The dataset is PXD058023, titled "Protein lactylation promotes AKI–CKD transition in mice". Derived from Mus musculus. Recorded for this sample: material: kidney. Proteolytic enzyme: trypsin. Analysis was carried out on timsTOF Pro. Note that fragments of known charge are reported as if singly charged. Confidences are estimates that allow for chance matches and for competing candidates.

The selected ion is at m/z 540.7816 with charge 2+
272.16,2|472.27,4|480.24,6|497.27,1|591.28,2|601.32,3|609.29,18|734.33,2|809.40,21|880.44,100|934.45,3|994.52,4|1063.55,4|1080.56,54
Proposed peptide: SIAK(lac)EGFEK (confidence 75%)
Peak annotations: 272.16 b3, 472.27 b4, 480.24 y4, 497.27 y8++, 591.28 y5-H2O, 601.32 b5, 609.29 y5, 809.40 y6, 880.44 y7, 934.45 b8, 1080.56 p